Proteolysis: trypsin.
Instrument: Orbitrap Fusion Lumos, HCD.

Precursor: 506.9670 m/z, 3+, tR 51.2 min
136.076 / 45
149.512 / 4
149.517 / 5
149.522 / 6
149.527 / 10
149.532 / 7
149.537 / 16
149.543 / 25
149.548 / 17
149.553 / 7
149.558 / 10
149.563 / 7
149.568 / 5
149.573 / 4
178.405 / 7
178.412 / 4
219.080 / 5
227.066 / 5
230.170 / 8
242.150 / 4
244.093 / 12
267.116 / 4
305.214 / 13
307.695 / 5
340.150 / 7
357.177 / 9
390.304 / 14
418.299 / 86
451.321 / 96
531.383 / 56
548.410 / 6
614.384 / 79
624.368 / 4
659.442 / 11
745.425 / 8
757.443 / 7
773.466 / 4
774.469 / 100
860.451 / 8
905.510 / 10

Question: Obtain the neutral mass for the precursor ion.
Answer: Take the m/z, subtract 1.00728, multiply what remains by 3, and you get 1517.879 Da.

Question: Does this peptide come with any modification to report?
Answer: Yes, a TMTpro tag on the N-terminus and a TMTpro tag on K7.

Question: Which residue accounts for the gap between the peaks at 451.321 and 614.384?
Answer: Between the peaks lies a gap of 163.063, matching tyrosine (Y), for which the residue mass is 163.063.

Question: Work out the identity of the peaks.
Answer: b4 (774.47), y1 (451.32), b1 (418.30), y2 (614.38), b2 (531.38), immonium Y (136.08), a1 (390.30), tag ion (305.21), QD internal (244.09), b3 (659.44), b5 (905.51), LQD internal (357.18), y4 (860.45), y3 (745.43), b4-NH3 (757.44), y2 2+ (307.70), LQ internal (242.15)

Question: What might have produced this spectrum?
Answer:
1. (+304.21)-ILQDMYK(+304.21) (prob. 0.99)

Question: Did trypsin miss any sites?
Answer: The peptide contains none.

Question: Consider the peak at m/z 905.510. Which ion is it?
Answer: The peak at m/z 905.510 is b5: the first 5 residues (ILQDM), charge 1+.